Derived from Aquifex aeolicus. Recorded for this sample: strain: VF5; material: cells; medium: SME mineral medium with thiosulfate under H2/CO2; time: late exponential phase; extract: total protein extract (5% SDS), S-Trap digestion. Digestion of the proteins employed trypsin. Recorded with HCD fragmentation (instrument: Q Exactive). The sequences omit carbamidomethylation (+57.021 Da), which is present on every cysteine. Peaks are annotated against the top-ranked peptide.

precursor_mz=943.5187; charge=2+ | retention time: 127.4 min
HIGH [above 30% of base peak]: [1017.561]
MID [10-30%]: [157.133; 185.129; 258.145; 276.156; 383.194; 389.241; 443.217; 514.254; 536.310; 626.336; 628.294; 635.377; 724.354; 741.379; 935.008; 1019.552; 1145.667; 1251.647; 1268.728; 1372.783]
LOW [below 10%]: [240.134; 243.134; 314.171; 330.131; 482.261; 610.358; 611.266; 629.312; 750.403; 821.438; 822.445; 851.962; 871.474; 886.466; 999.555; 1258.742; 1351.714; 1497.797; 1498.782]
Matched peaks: {"276.156": "y2 +EK", "389.241": "y3 +L", "536.310": "y4 +F", "635.377": "y5 +V", "750.403": "y6 +D", "821.438": "y7 +A", "1017.561": "y9 +PV", "1145.667": "y10 +K", "1258.742": "y11 +L", "1372.783": "y12 +N", "185.129": "b2 +AL", "314.171": "b3 +E", "443.217": "b4 +E", "514.254": "b5 +A", "628.294": "b6 +N", "741.379": "b7 +L", "1251.647": "b12", "626.336": "b12(2+)", "1497.797": "b14 +VF", "258.145": "y2-H2O", "999.555": "y9-H2O", "611.266": "b6-NH3", "724.354": "b7-NH3", "157.133": "a2", "935.008": "precursor-NH3(2+)", "243.134": "LE internal", "330.131": "EEA internal", "383.194": "PVAD internal", "482.261": "PVADV internal"}
Sequences that fit:
- ALEEANLKPVADVFLEK [confident]
Elemental formula: C86H140N20O27 | Mass error: +1.7 ppm | Source protein: Trigger factor (tig, O67358) | Protein positions: 111-127 | Neutral mass: 1885.023 Da | Stretches of unproven order: A1-L2, P9-V10, E16-K17